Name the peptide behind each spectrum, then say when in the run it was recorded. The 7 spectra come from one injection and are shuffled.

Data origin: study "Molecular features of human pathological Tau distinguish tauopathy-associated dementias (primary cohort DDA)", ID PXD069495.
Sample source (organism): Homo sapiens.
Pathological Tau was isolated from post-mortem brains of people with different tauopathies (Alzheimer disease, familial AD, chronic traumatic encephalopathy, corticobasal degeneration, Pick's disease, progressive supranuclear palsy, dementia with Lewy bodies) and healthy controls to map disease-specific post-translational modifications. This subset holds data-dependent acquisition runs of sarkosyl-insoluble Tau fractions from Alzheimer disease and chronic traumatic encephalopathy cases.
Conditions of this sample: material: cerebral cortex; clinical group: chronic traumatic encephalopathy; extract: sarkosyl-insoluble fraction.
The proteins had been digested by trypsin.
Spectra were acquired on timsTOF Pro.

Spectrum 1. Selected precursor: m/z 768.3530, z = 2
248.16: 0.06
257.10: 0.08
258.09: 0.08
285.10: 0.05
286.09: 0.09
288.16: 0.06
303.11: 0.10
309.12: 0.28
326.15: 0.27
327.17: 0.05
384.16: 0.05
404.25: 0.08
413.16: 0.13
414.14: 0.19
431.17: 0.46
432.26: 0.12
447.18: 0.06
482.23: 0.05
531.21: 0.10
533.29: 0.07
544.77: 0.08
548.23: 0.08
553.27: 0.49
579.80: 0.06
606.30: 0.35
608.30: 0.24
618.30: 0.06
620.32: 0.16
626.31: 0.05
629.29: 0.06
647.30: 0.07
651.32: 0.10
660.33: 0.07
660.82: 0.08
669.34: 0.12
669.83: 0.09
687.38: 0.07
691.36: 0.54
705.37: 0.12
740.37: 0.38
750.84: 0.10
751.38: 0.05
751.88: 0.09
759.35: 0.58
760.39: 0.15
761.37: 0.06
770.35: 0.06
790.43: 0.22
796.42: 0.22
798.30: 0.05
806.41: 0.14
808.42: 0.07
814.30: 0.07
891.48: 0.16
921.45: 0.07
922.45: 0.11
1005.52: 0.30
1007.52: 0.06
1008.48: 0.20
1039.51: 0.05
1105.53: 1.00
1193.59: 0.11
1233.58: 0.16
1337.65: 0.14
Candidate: QC(pam)QPSDTVC(pam)ASVR
Estimated confidence: 99%
Peaks accounted for: 285.10 b2-H2O; 286.09 b2-NH3; 303.11 b2; 413.16 b3-H2O; 414.14 b3-NH3; 431.17 b3; 432.26 y4; 553.27 y10++; 606.30 y5; 608.30 y11-H2O++; 705.37 y6; 759.35 precursor-H2O++; 806.41 y7; 814.30 b7-NH3; 921.45 y8; 1008.48 y9; 1105.53 y10; 1233.58 y11
Elution time: 28.1 minutes

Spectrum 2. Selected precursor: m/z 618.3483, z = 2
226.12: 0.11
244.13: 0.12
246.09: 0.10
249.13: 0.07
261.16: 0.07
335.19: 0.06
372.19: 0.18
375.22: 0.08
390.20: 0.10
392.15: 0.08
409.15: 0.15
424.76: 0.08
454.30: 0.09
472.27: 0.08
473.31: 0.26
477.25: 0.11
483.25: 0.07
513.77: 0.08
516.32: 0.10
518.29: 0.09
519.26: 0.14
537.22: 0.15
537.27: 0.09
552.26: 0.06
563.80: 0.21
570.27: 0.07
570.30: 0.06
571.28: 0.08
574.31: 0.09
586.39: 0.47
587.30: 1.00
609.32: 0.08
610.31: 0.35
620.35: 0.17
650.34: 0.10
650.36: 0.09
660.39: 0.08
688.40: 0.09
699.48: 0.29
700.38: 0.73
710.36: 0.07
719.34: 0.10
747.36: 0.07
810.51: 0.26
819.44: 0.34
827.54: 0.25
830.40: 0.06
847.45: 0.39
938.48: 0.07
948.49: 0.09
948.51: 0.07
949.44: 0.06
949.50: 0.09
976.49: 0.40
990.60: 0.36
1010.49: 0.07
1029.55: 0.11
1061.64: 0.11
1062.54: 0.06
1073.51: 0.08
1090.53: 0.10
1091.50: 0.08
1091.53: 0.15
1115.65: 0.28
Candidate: C(pam)AYQILVQVK
Estimated confidence: 99%
Peaks accounted for: 246.09 b2; 409.15 b3; 473.31 y4; 537.22 b4; 586.39 y5; 699.48 y6; 810.51 y7-NH3; 827.54 y7; 990.60 y8; 1061.64 y9
Probably co-isolated: RAPFDLFENK, 2+, precursor 618.82. Ions: 472.27 b4; 537.27 y4; 587.30 b5; 700.38 b6; 847.45 b7; 976.49 b8
Elution time: 55.7 minutes

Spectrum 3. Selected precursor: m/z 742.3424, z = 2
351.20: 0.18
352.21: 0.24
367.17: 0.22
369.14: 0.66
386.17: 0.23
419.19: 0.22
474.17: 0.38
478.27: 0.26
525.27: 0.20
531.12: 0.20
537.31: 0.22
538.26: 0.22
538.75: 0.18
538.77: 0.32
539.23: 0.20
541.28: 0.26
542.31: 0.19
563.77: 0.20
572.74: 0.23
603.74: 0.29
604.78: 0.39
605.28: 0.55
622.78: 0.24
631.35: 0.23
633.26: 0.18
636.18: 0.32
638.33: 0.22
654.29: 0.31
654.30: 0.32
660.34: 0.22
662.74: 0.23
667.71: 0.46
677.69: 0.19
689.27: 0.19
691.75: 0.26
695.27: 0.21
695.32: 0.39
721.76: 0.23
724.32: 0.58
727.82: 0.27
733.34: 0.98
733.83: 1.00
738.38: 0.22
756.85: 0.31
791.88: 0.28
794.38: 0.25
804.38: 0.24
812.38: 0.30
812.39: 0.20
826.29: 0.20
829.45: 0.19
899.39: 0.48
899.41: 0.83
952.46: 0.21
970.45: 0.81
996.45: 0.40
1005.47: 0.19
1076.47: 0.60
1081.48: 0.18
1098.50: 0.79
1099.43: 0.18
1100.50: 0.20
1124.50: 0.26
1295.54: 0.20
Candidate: QEQQASC(pam)TWFGK
Estimated confidence: 99%
Peaks accounted for: 351.20 y3; 369.14 b3-NH3; 386.17 b3; 604.78 y10-H2O++; 605.28 y10-NH3++; 638.33 y5; 654.29 b6-H2O; 733.34 precursor-H2O++; 733.83 precursor-NH3++; 794.38 y6-H2O; 812.38 y6; 899.41 y7; 970.45 y8; 1081.48 y9-NH3; 1098.50 y9
Elution time: 39.2 minutes

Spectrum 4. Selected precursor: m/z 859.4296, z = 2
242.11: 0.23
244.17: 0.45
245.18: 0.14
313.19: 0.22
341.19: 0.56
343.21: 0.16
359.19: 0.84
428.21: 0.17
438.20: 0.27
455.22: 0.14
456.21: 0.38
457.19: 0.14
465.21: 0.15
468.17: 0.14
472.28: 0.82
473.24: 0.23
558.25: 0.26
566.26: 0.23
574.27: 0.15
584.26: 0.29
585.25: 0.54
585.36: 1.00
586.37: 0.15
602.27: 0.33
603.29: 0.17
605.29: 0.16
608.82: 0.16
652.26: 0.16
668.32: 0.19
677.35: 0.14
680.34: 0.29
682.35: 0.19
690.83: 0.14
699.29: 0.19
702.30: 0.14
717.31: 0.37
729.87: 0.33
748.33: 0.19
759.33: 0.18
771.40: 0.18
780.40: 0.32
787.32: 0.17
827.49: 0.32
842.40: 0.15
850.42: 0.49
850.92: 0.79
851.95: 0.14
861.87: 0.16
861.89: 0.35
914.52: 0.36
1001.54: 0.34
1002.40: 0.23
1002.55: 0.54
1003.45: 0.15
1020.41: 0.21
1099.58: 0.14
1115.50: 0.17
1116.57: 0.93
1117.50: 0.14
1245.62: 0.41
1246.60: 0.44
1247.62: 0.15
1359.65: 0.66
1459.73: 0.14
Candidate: TGTVNEDSSEIILDPK
Estimated confidence: 99%
Peaks accounted for: 242.11 b3-H2O; 244.17 y2; 341.19 b4-H2O; 359.19 b4; 455.22 b5-H2O; 456.21 b5-NH3; 472.28 y4; 473.24 b5; 584.26 b6-H2O; 585.25 b6-NH3; 585.36 y5; 602.27 b6; 680.34 y12++; 699.29 b7-H2O; 717.31 b7; 729.87 y13++; 771.40 y14-H2O++; 780.40 y14++; 787.32 b8-NH3; 827.49 y7; 850.42 precursor-H2O++; 850.92 precursor-NH3++; 914.52 y8; 1001.54 y9; 1002.40 b10-H2O; 1020.41 b10; 1115.50 b11-H2O; 1116.57 y10; 1245.62 y11; 1246.60 b12; 1359.65 b13
Elution time: 51.4 minutes

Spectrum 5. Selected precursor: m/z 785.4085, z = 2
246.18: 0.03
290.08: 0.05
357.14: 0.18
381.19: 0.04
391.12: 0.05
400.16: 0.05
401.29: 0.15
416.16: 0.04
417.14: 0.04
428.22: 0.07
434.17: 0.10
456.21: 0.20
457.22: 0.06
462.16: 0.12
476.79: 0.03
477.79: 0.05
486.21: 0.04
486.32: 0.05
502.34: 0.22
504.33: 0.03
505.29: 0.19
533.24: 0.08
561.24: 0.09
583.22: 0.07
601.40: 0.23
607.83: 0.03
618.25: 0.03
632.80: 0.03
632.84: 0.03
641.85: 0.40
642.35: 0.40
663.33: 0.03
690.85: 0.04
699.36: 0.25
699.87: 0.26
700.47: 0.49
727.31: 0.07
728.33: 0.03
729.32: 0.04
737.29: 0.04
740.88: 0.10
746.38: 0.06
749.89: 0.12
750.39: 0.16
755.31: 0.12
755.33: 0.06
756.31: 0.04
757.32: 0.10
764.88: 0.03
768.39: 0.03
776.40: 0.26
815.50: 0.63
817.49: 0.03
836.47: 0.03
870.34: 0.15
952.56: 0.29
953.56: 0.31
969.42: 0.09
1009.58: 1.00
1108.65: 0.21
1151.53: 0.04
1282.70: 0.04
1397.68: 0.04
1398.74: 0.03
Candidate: ATDC(pam)VGHDVVTLLR
Estimated confidence: 99%
Peaks accounted for: 290.08 DC(pam) internal; 401.29 y3; 434.17 a4; 462.16 b4; 476.79 y8++; 502.34 y4; 505.29 y9++; 533.24 a5; 561.24 b5; 601.40 y5; 618.25 b6; 632.80 b12-H2O++; 632.84 y11-H2O++; 641.85 y11++; 642.35 y11++ isotope; 690.85 y12-NH3++; 699.36 y12++; 699.87 y12++ isotope; 700.47 y6; 737.29 b7-H2O; 740.88 y13-H2O++; 749.89 y13++; 750.39 y13++ isotope; 755.31 b7; 776.40 precursor-H2O++; 815.50 y7; 870.34 b8; 952.56 y8; 953.56 y8 isotope; 969.42 b9; 1009.58 y9; 1108.65 y10; 1151.53 b11-H2O; 1282.70 y11
Elution time: 55.3 minutes

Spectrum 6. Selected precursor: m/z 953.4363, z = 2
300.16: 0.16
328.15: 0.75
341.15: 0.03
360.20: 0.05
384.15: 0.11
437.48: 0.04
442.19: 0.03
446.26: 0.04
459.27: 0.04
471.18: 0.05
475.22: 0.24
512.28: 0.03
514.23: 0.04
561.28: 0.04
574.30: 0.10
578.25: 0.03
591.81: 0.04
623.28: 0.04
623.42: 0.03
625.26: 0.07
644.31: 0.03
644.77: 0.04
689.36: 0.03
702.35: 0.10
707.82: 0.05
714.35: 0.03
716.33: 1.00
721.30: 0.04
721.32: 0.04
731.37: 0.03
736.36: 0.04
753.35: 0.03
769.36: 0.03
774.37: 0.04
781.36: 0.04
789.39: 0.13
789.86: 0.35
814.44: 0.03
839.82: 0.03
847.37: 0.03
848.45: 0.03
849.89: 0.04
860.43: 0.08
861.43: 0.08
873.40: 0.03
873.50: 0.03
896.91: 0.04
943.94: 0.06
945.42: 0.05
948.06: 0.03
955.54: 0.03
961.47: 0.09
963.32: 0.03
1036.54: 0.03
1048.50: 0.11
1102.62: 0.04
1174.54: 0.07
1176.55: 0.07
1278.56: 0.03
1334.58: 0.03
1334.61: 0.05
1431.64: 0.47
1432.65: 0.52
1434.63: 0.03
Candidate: (ac)-ADVFPGNDSTASQDVANR
Estimated confidence: 99%
Peaks accounted for: 300.16 a3; 328.15 b3; 360.20 y3; 384.15 PGND internal; 459.27 y4; 475.22 b4; 574.30 y5; 702.35 y6; 707.82 y14-NH3++; 716.33 y14++; 781.36 y15-NH3++; 789.39 y7; 789.86 y15++; 860.43 y8; 861.43 y8 isotope; 896.91 y17++; 961.47 y9; 1048.50 y10; 1334.58 y13; 1431.64 y14; 1432.65 y14 isotope
Elution time: 58.8 minutes

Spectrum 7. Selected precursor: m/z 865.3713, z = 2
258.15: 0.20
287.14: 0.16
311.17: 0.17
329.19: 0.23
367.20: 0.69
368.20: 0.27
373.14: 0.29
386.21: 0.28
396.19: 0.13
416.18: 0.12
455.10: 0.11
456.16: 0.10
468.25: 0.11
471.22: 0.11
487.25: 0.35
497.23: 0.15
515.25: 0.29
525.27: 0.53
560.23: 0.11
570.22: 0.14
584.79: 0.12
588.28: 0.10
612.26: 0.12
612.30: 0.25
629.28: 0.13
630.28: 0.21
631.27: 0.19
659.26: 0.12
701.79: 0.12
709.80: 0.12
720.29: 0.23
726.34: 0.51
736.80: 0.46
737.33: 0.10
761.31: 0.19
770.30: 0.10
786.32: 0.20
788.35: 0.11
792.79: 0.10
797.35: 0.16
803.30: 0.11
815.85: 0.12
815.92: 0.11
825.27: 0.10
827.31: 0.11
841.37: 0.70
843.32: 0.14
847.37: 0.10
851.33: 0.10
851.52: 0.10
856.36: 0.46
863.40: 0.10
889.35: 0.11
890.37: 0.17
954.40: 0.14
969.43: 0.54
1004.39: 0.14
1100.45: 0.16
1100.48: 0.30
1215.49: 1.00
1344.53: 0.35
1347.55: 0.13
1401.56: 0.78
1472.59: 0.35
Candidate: TGVAGEDMQDNSGTYGK
Estimated confidence: 99%
Peaks accounted for: 258.15 b3; 311.17 b4-H2O; 329.19 b4; 367.20 y3; 368.20 b5-H2O; 373.14 AGED internal; 386.21 b5; 468.25 y4; 487.25 a6; 497.23 b6-H2O; 515.25 b6; 525.27 y5; 612.26 b7-H2O; 612.30 y6; 630.28 b7; 726.34 y7; 736.80 y14++; 761.31 b8; 786.32 y15++; 841.37 y8; 856.36 precursor-H2O++; 969.43 y9; 1004.39 b10; 1100.45 b11-H2O; 1100.48 y10; 1215.49 y11; 1344.53 y12; 1401.56 y13; 1472.59 y14
Elution time: 28.0 minutes